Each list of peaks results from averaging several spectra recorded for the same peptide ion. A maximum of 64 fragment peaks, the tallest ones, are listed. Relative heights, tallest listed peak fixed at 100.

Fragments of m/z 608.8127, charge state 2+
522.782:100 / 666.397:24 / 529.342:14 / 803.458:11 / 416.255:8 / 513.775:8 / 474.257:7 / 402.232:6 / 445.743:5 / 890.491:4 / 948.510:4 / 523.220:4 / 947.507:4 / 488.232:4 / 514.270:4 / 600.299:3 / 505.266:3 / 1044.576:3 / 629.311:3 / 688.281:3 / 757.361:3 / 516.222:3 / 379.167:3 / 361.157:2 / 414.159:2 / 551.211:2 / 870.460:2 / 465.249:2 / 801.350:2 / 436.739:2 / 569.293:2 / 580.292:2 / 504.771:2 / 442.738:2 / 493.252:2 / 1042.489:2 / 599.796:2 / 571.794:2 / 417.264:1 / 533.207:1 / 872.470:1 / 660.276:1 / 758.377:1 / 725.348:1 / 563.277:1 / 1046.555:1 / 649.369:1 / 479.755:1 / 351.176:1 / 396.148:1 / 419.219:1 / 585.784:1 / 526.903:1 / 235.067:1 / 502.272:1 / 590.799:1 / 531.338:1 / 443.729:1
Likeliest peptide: GDPGSHHLQIR
Conf.: 99%
Formula: C51H81N19O16 | Share of listed intensity explained: 87% | Order not shown by the fragments: Q9-I10
Identified fragments: 416.255 (y(3)) | 529.342 (y(4)) | 666.397 (y(5)) | 803.458 (y(6)) | 402.232 (y(6)++) | 890.491 (y(7)) | 445.743 (y(7)++) | 947.507 (y(8)) | 474.257 (y(8)++) | 1044.576 (y(9)) | 522.782 (y(9)++) | 580.292 (y(10)++) | 414.159 (b(5)) | 551.211 (b(6)) | 688.281 (b(7)) | 801.350 (b(8)) | 1042.489 (b(10)) | 649.369 (y(5)-NH3) | 872.470 (y(7)-H2O) | 436.739 (y(7)-H2O++) | 465.249 (y(8)-H2O++) | 513.775 (y(9)-H2O++) | 514.270 (y(9)-NH3++) | 571.794 (y(10)-NH3++) | 396.148 (b(5)-H2O) | 533.207 (b(6)-H2O) | 523.220 (a(6)) | 660.276 (a(7)) | 599.796 (p-H2O++) | 600.299 (p-NH3++) | 379.167 (PGSH internal) | 516.222 (PGSHH internal) | 629.311 (PGSHHL internal) | 417.264 (y(3) iso1) | 948.510 (y(8) iso1)

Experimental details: Sample origin: Zea mays. The experiment used CID for fragmentation.